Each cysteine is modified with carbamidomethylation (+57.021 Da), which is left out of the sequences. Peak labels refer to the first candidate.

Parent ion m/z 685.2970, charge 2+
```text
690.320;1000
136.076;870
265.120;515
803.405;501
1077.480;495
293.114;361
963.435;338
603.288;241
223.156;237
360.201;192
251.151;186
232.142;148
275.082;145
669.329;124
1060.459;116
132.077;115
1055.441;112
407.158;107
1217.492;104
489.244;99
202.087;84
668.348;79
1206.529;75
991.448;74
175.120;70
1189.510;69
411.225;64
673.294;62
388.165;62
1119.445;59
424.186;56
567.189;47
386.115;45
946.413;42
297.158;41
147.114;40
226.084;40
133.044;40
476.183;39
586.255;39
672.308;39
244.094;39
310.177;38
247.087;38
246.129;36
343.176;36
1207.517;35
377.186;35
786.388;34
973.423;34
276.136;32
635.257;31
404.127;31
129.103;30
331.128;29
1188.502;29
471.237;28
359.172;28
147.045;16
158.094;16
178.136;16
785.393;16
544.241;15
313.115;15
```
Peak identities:
m/z 175.12: y1 +R
m/z 232.14: y2 +G
m/z 360.20: y3 +Q
m/z 489.24: y4 +E
m/z 603.29: y5 +N
m/z 690.32: y6 +S
m/z 803.41: y7 +L
m/z 963.44: y8 +C
m/z 1077.48: y9 +N
m/z 1206.53: y10 +E
m/z 293.11: b2 +YE
m/z 407.16: b3 +N
m/z 567.19: b4 +C
m/z 158.09: y1-17
m/z 343.18: y3-17
m/z 471.24: y4-18
m/z 586.26: y5-17
m/z 672.31: y6-18
m/z 673.29: y6-17
m/z 785.39: y7-18
m/z 946.41: y8-17
m/z 1060.46: y9-17
m/z 1188.50: y10-18
m/z 265.12: a2
m/z 226.08: int. EN-18
m/z 244.09: int. EN
m/z 247.09: int. NC-28
m/z 275.08: int. NC
m/z 313.12: int. SNE-18
m/z 331.13: int. SNE
m/z 386.12: int. ENC-18
m/z 388.17: int. NCL
m/z 404.13: int. ENC
m/z 133.04: C(cam) immonium
m/z 136.08: Y immonium
ID: YENCLSNEQGR
How sure: 0.99
Other contenders: none found
Modifications: only the fixed ones
Calculated monoisotopic mass: 1368.5728 Da
Matched intensity: 76%
Backbone bonds with an ion: 10 of 10
Order taken from the database: none

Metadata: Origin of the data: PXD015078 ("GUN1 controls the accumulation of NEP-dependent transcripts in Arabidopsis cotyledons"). Source organism: Arabidopsis thaliana. Recorded for this sample: strain: Col-0; genotype: wild type; material: seedlings (cotyledons); treatment: none (no lincomycin); time: 6 days after sowing; extract: soluble protein fraction. Protease for the digest: trypsin. Data acquired on Q Exactive.